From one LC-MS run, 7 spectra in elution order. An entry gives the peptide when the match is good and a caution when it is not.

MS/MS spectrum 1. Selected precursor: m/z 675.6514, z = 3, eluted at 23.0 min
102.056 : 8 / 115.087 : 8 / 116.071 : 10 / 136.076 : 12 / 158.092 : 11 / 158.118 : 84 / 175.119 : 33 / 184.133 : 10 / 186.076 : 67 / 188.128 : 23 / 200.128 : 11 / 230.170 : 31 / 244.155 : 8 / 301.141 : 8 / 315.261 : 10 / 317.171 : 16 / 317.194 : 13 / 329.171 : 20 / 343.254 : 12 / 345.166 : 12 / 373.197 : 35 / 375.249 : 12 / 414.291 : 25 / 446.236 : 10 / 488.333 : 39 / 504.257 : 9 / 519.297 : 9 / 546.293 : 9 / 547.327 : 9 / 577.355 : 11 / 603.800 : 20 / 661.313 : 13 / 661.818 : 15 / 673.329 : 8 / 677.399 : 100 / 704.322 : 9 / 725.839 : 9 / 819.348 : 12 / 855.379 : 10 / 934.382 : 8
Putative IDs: {"(tmt)-IAYQRN(deam)DDDEEEAAR": "favoured, 70%", "(tmt)-IAYQ(deam)RNDDDEEEAAR": "outside chance, 25%"}
These differ only in where the modification sits.
From protein: Caldesmon 1 (Cald1, E9QA15)
Species: Mus musculus
Neutral mass: 2023.932 Da
Assigned peaks, taking the likeliest candidate: 175.119 = y1, 230.170 = whole tag, 414.291 = b2, 603.800 = b8^2, 661.818 = b9^2 isotope, 661.313 = b9^2, 317.194 = y3, 136.076 = imm(Y), 819.348 = y7, 343.254 = b1, 577.355 = b3, 158.092 = y1-NH3, 446.236 = y4, 315.261 = a1, 546.293 = b7^2, 704.322 = y6, 725.839 = b10^2, 934.382 = y8, 102.056 = imm(E)

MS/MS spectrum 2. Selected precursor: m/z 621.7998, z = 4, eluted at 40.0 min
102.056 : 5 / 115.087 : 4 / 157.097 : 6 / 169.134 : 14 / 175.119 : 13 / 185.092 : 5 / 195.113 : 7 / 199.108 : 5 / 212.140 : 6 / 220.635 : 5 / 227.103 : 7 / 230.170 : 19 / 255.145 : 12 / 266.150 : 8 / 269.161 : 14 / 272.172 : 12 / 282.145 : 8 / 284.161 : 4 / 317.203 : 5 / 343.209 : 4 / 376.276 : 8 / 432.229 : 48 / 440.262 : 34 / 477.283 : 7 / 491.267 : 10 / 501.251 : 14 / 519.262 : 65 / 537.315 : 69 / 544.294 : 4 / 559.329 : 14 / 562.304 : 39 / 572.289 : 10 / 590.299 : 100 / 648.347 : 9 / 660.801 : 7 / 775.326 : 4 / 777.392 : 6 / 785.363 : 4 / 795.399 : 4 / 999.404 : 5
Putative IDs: {"(tmt)-SDSAPPSPVSATVPEEEPPAPR + a calcium ion in place of two protons (+37.947 Da) (site open)": "uncertain, 40%", "anything else": "uncertain, 60%"}
Neutral mass: 2483.170 Da
Assigned peaks: 590.299 = b4, 537.315 = y5, 519.262 = b3, 432.229 = b2, 562.304 = a4, 440.262 = y4, 230.170 = whole tag, 501.251 = b3-H2O, 269.161 = y5^2, 175.119 = y1, 255.145 = y2-NH3, 272.172 = y2, 572.289 = b4-H2O, 491.267 = a3, 648.347 = y6-H2O, 266.150 = int APP, 282.145 = int PPS, 227.103 = int EP, 195.113 = int PP, 777.392 = y7-H2O, 157.097 = int PS-CO, 199.108 = int EP-CO, 185.092 = int PS, 220.635 = y4^2, 317.203 = b1, 102.056 = imm(E), 343.209 = y3, 795.399 = y7, 284.161 = int SPV

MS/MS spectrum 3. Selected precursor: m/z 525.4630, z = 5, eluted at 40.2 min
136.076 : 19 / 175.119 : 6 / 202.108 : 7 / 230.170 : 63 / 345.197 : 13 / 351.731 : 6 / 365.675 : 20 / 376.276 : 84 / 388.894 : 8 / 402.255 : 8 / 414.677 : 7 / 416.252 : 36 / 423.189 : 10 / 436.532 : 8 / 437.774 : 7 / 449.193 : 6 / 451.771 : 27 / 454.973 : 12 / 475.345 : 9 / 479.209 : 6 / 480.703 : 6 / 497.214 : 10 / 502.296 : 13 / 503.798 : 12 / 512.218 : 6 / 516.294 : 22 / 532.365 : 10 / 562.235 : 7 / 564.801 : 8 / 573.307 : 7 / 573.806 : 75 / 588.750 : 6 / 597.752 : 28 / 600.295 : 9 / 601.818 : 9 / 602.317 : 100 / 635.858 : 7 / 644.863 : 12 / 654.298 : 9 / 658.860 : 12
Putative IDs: {"(tmt)-DK(tmt)EAEDGIIAYDDC(cam)GVK(tmt) with a calcium ion in place of two protons (+37.947 Da); the site is not settled": "probable, 90%"}
From protein: Cold shock domain-containing protein E1 (Csde1, Q91W50)
Species: Mus musculus
Neutral mass: 2622.279 Da
Assigned peaks: 602.317 = b7^2, 376.276 = y1, 573.806 = b6^2, 230.170 = whole tag, 416.252 = b3^2, 597.752 = y8^2, 451.771 = b4^2, 516.294 = b5^2, 136.076 = imm(Y), 345.197 = b1, 658.860 = b8^2, 532.365 = y3, 423.189 = y5^2, 654.298 = y9^2, 475.345 = y2, 564.801 = b6-H2O^2, 414.677 = y5-NH3^2, 562.235 = y7^2, 480.703 = y6^2, 351.731 = b2^2, 588.750 = y8-H2O^2

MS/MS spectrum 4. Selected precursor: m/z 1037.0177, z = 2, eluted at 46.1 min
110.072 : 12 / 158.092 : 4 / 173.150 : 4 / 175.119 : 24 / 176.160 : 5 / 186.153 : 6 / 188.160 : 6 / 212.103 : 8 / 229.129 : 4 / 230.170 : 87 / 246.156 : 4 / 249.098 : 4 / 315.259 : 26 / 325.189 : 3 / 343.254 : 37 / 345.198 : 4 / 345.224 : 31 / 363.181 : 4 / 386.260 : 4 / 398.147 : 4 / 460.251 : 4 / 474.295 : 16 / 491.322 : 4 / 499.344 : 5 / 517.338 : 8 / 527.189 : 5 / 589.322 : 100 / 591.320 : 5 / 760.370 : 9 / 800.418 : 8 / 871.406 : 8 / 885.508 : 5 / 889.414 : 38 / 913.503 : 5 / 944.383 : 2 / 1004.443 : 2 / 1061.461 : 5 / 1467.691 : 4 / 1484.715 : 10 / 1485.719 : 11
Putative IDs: {"(tmt)-IMDPNIVGN(deam)EHYDVAR": "secure, 99%"}
From protein: ATP synthase F(1) complex catalytic subunit beta, mitochondrial (Atp5f1b, P56480)
Species: Mus musculus
Neutral mass: 2072.021 Da
Assigned peaks: 589.322 = b3, 230.170 = whole tag, 889.414 = y7, 343.254 = b1, 345.224 = y3, 315.259 = a1, 175.119 = y1, 474.295 = b2, 110.072 = imm(H), 1485.719 = y13 isotope, 1484.715 = y13, 760.370 = y6, 871.406 = y7-H2O, 212.103 = int PN, 800.418 = b5, 1061.461 = y9, 913.503 = b6, 885.508 = a6, 158.092 = y1-NH3, 460.251 = y4, 229.129 = y2-NH3, 246.156 = y2, 1467.691 = y13-NH3, 325.189 = int PNI, 1004.443 = y8

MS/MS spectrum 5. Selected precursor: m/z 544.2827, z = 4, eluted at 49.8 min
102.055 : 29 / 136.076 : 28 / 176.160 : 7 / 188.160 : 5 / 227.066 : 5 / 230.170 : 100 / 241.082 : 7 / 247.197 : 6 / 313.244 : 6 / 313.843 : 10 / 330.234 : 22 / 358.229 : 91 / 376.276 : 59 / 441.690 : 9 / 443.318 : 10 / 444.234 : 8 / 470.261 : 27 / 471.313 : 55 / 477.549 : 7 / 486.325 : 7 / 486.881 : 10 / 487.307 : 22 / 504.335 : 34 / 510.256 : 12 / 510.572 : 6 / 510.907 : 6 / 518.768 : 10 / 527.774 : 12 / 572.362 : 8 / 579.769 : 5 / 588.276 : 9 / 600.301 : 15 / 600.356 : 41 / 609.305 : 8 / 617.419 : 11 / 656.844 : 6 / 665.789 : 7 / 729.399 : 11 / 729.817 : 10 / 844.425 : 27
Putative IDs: {"(tmt)-QLEEDLYDGQVLQK(tmt), carrying a calcium ion in place of two protons (+37.947 Da) at an undetermined site": "probable, 90%"}
From protein: Beta-parvin (Parvb, Q9ES46)
Species: Mus musculus
Neutral mass: 2173.102 Da
Assigned peaks: 230.170 = whole tag, 358.229 = b1, 376.276 = y1, 471.313 = b2, 600.356 = b3, 504.335 = y2, 102.055 = imm(E), 136.076 = imm(Y), 844.425 = b5, 487.307 = y2-NH3, 330.234 = a1, 600.301 = y8-H2O^2, 527.774 = y7^2, 617.419 = y3, 729.399 = b4, 443.318 = a2, 518.768 = y7-H2O^2, 572.362 = a3, 609.305 = y8^2, 486.325 = y2-H2O, 656.844 = y9-H2O^2

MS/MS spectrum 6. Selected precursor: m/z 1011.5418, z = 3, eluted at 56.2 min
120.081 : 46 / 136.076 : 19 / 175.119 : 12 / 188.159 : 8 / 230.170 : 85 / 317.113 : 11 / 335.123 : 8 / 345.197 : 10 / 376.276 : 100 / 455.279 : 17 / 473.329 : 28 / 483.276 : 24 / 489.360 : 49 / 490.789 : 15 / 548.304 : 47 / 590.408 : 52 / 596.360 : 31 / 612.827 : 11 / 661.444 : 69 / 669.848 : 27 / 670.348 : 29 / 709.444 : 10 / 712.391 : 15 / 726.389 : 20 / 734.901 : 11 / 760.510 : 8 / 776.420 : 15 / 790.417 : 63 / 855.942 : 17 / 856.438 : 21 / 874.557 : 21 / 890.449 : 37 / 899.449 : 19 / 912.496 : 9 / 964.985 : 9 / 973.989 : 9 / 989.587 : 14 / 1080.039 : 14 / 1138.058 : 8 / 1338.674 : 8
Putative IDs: {"(tmt)-D(-h2o)GVLLRDDENLQMSFVDNVATLK(tmt)": "uncertain, 50%", "anything else": "uncertain, 50%"}
Neutral mass: 3031.604 Da
Assigned peaks: 376.276 = y1, 230.170 = whole tag, 661.444 = y4, 790.417 = b12^2, 590.408 = y3, 489.360 = y2, 548.304 = b8^2, 120.081 = imm(F), 890.449 = b14-H2O^2, 596.360 = b4, 670.348 = b10^2 isotope, 669.848 = b10^2, 483.276 = b3, 856.438 = b13^2 isotope, 874.557 = y6, 726.389 = b11^2, 899.449 = b14^2, 855.942 = b13^2, 455.279 = a3, 490.789 = b7^2, 989.587 = y7, 1080.039 = b17^2, 612.827 = b9^2, 709.444 = b5, 760.510 = y5, 1338.674 = b10

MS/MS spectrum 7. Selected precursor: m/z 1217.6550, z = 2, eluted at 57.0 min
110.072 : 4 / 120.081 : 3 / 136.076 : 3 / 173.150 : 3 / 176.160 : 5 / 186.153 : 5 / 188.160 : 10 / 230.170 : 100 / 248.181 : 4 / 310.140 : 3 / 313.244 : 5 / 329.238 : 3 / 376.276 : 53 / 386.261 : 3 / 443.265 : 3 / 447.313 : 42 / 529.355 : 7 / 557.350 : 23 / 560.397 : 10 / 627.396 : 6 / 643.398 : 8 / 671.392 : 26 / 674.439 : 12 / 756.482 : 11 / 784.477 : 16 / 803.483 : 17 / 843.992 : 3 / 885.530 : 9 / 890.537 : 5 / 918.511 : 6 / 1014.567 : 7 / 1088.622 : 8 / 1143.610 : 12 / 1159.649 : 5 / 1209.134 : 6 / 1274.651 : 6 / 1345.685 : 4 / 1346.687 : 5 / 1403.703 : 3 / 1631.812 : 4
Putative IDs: {"(tmt)-VK(succ)NLTEEMAGLDENIAK(tmt) isolated at M+1": "probable, 90%"}
Neutral mass: 2433.295 Da (M+1 peak)
Assigned peaks: 230.170 = whole tag, 376.276 = y1, 447.313 = y2, 671.392 = b3, 557.350 = b2, 803.483 = y5, 784.477 = b4, 1143.610 = b7, 674.439 = y4, 756.482 = a4, 560.397 = y3, 885.530 = b5, 1088.622 = y8, 643.398 = a3, 529.355 = a2, 1014.567 = b6, 1274.651 = b8, 918.511 = y6, 1346.687 = b9 isotope, 1159.649 = y9, 1631.812 = y13-H2O, 1345.685 = b9, 329.238 = b1

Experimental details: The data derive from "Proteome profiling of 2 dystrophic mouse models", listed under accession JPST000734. The sample was prepared from Mus musculus. The proteins had been digested by trypsin. Mass spectrometer: Q Exactive. Fragmentation method: HCD.